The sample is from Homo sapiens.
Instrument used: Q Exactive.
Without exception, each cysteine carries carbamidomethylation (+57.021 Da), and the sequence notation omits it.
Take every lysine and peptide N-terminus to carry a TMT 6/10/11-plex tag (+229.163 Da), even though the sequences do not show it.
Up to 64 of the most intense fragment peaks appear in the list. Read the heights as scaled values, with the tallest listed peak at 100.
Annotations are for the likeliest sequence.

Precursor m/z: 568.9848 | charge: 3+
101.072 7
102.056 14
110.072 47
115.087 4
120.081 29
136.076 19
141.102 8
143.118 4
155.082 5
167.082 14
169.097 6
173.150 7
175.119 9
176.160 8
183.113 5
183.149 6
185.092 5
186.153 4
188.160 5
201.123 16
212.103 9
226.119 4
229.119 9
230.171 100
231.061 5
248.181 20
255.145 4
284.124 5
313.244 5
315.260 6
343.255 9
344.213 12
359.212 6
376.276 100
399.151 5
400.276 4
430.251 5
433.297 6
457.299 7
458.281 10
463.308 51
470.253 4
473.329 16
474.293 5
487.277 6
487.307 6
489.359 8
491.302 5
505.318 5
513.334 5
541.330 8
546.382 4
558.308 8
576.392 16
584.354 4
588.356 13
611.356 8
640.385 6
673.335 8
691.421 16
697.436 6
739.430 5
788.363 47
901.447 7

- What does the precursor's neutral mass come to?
  Result 1703.933 Da; calc: (m/z − 1.00728) × 3.

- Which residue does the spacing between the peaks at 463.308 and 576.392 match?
  With a residue mass of 113.084, leucine or isoleucine (L/I) matches the gap of 113.084.

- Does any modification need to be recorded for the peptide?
  No, there is none to report.

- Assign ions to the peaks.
  102.056 is E immonium | 230.171 is intact tag | 359.212 is b1 | 376.276 is y1 | 430.251 is b2 | 463.308 is y2 | 558.308 is b4 | 576.392 is y3 | 673.335 is b5 | 691.421 is y4 | 788.363 is b6 | 901.447 is b7

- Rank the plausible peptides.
  EAGADDILDISK
Assignment confidence: 0.99

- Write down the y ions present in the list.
  y1, y2, y3 and y4.

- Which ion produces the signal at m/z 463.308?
  Assignment for m/z 463.308: y2, i.e. the last 2 residues (SK), charge 1+.

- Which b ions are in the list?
  b1, b2, b4, b5, b6 and b7.

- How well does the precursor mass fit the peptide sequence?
  Expected m/z 568.9855; deviation -1.3 ppm.